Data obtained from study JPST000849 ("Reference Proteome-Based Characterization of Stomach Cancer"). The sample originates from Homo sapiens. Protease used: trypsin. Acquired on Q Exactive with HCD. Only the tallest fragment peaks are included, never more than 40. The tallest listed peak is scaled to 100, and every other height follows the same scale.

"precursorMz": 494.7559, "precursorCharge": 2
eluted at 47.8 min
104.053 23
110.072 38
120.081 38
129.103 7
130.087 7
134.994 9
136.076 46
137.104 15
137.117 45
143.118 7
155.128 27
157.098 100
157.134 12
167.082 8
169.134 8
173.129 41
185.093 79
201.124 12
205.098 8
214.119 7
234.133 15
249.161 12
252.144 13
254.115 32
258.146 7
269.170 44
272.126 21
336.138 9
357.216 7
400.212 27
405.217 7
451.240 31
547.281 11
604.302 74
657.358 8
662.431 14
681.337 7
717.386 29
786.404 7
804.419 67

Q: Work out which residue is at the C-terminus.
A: Lysine (K).

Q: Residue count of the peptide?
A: A total of 9 residues.

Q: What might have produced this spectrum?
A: SPSIGFMNK[Label:13C(6)15N(2)], probability 0.99

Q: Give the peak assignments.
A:
- immonium M, 104.053
- immonium F, 120.081
- y1-18, 137.117
- y1, 155.128
- a2, 157.098
- b2-18, 167.082
- SI-28 internal, 173.129
- b2, 185.093
- SI internal, 201.124
- GF internal, 205.098
- y2-17, 252.144
- b3-18, 254.115
- SIG internal, 258.146
- y2, 269.170
- b3, 272.126
- GFM internal, 336.138
- y3, 400.212
- SIGF internal, 405.217
- y8^2, 451.240
- y4, 547.281
- y5, 604.302
- y6, 717.386
- y7-18, 786.404
- y7, 804.419

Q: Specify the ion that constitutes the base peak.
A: Ion: a2. m/z: 157.098. Corresponds to the first 2 residues (SP), charge 1+, minus CO.

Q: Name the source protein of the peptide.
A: Ubiquitin-conjugating enzyme E2 H (UBE2H, P62256), residues 65 to 73.